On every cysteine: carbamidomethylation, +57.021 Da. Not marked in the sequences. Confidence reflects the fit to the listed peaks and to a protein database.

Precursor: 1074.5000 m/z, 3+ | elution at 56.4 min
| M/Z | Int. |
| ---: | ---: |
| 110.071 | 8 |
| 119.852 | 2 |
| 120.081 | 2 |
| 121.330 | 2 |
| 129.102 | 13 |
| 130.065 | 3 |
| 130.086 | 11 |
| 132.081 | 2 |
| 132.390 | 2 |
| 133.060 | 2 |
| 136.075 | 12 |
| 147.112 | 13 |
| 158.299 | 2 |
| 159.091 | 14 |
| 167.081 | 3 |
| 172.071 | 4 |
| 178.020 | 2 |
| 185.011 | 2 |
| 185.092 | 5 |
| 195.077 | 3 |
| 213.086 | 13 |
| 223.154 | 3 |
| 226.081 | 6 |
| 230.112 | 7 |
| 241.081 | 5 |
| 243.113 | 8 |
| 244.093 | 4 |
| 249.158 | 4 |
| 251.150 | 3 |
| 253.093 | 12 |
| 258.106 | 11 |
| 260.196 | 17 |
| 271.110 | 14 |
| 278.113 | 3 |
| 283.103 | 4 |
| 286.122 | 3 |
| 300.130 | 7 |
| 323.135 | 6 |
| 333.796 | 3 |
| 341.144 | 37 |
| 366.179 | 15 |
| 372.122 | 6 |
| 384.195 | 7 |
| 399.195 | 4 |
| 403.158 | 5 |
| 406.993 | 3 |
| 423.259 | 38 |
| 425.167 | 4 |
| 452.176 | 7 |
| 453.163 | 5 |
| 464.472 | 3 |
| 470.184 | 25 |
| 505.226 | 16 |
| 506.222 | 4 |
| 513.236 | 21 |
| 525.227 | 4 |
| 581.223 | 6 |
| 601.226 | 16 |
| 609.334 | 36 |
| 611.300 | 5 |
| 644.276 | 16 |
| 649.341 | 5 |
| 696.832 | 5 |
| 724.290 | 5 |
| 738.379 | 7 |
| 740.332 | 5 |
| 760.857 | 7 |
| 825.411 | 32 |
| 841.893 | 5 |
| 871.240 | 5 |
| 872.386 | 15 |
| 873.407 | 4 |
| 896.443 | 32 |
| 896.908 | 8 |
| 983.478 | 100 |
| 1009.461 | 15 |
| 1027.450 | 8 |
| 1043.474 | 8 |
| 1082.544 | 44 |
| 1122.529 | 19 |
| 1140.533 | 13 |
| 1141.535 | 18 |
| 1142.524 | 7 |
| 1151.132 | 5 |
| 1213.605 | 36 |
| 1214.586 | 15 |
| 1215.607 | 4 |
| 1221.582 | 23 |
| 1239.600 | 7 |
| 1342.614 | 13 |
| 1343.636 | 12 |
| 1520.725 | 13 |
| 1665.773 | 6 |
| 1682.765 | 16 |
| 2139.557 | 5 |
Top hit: (ac)-CSLEMIDHIVGNQPDQEMVSASEWYLK
Assignment confidence: 0.90
Modifications: acetylation on the N-terminus; Molecular formula: C139H213N35O47S3; Theoretical neutral mass: 3220.4515 Da; Mass error: +8.3 ppm; Cleavages seen: 12 of 26; Protein match: 4-hydroxyphenylpyruvate dioxygenase (HPD, P32754); Organism: Homo sapiens; Neutral mass: 3220.478 Da; Order taken from the database: C1-L3, E4-Q13, P14-Q16, E17-M18
Labelled peaks: 983.478 is y8, 1082.544 is y9, 423.259 is y3, 341.144 is internal QPD, 609.334 is y4, 825.411 is y6, 896.443 is y7, 470.184 is internal PDQE, 260.196 is y2, 1682.765 is y14, 601.226 is internal PDQEM, 159.091 is immonium W, 147.112 is y1, 129.102 is y1-H2O, 1342.614 is y11, 213.086 is internal PD, 253.093 is internal DH, 136.075 is immonium Y, 130.086 is y1-NH3, 258.106 is internal QE, 110.071 is immonium H, 896.908 is y15-H2O^2+, 738.379 is y5, 300.130 is internal GNQ, 230.112 is internal QE-CO, 185.092 is internal PD-CO, 403.158 is b3, 841.893 is y14^2+, 399.195 is internal VGNQ, 172.071 is internal GN, 244.093 is internal DQ, 223.154 is internal HI-CO, 251.150 is internal HI

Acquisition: Species of origin: Homo sapiens. The enzyme used for digestion was trypsin. Fragmentation: HCD.